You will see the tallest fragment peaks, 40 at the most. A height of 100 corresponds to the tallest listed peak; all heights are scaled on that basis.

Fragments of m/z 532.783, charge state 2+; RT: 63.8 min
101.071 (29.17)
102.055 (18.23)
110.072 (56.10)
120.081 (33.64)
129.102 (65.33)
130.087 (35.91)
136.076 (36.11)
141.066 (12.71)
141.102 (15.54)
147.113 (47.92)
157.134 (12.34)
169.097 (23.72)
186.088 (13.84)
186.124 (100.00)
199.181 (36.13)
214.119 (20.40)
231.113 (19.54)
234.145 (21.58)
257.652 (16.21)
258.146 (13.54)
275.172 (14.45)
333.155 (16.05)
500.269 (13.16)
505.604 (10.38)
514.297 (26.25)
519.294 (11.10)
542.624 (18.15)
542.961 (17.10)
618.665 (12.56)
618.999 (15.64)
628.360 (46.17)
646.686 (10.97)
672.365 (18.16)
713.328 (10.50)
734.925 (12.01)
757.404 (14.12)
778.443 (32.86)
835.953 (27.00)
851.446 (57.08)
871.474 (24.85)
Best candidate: NVGFQMLQK 0.99
Formula: C47H77N13O13S | Monoisotopic mass: 1063.5485 Da | Intensity explained: 43% | Cleavages seen: 4 of 8 | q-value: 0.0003 | Order not fixed by the main ion series: N1-V2, G3-Q5, M6-L7
Identified fragments:
y1 +K: 147.11
y2 +Q: 275.17
y4 +ML: 519.29
y7 +GFQ: 851.45
b2 +NV: 214.12
y1-18: 129.10
y1-17: 130.09
y2-17: 258.15
a2: 186.12
int(GFQ): 333.16
immonium Q: 101.07
immonium F: 120.08

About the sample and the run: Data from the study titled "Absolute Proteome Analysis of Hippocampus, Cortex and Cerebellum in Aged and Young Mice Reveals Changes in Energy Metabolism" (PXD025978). Sample organism: Mus musculus. Recorded for this sample: strain: C57BL/10J; extract: SDS lysate, MED FASP LysC and trypsin digest. enzyme=trypsin. Instrument and fragmentation method: Q Exactive HF, HCD.